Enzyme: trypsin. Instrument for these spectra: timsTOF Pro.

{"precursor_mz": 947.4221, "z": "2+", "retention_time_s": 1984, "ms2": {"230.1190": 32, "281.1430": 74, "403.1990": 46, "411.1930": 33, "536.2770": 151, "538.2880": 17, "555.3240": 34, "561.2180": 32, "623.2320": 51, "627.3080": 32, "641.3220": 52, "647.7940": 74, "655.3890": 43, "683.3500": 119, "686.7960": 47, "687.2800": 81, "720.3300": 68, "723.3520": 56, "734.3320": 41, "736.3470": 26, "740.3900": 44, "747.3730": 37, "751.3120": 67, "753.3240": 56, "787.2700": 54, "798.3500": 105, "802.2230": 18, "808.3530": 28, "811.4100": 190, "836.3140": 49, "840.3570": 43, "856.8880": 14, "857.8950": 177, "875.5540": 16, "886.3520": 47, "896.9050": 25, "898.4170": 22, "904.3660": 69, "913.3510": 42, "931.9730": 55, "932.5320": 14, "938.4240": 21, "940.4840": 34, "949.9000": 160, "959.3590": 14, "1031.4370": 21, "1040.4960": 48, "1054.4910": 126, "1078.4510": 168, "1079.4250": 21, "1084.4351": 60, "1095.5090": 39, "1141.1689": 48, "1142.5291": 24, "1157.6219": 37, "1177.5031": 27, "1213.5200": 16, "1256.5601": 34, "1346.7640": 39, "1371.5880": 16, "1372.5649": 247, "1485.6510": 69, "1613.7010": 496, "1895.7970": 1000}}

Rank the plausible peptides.
HGEVIFQDQSDDIEVY
ID confidence: very strong
Close rivals: none close

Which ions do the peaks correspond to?
1613.7010 b14 | 811.4100 b7 | 536.2770 b5 | 1054.4910 b9 | 683.3500 b6 | 798.3500 b14-H2O++ | 753.3240 y6 | 840.3570 y7 | 734.3320 b13-NH3++ | 1256.5601 b11 | 938.4240 p-H2O++ | 1371.5880 b12 | 856.8880 b15++

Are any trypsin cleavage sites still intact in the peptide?
Missed sites: 0.

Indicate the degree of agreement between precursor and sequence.
The calculated m/z equals 947.4287; accordingly, the error equals -7.0 ppm.

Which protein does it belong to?
diacylglycerol O-acyltransferase (PDIGIT_LOCUS15080, A0A9W4UTF1), residues 144 to 159.

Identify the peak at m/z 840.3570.
m/z 840.3570 = y7; the last 7 residues (SDDIEVY), charge 1+.